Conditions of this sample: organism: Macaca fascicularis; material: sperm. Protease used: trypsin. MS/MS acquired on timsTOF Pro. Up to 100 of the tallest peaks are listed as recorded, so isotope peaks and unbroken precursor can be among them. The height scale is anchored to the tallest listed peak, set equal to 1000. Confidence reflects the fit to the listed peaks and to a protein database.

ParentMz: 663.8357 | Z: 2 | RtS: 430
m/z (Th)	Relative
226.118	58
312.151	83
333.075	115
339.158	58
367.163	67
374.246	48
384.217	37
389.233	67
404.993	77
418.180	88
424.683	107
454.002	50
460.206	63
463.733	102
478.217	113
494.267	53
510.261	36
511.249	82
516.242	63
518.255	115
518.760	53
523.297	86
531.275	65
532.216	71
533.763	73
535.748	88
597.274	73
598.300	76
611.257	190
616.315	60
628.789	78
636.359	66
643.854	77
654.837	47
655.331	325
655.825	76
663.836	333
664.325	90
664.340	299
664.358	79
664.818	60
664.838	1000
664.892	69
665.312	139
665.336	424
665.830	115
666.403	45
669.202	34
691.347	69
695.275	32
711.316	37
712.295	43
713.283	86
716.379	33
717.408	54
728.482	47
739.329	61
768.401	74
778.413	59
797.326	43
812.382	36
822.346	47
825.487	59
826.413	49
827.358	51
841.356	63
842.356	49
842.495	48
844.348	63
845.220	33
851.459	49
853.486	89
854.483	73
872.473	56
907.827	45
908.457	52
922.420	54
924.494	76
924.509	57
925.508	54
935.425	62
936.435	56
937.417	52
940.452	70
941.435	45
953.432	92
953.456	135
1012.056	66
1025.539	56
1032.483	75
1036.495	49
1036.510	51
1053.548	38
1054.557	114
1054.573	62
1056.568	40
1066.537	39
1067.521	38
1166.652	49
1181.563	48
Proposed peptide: C(cam)LEAHQTLLNK
Chance of being right: 0.95
Modifications: carbamidomethylation on C1; Formula: C56H95N17O18S; Precursor error: -14.6 ppm; Explained intensity: 17%; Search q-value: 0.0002; Precursor neutral mass: 1325.657 Da; Order not shown by the fragments: T7-L8, N10-K11
Fragment assignments: 374.246 [y3] | 533.763 [b9++] | 611.257 [b5] | 654.837 [parent-H2O++] | 655.331 [parent-NH3++] | 739.329 [b6] | 822.346 [b7-H2O] | 853.486 [y7] | 854.483 [y7 isotope] | 924.509 [y8] | 925.508 [y8 isotope] | 935.425 [b8-H2O] | 936.435 [b8-H2O isotope] | 953.456 [b8] | 1053.548 [y9] | 1066.537 [b9] | 1166.652 [y10]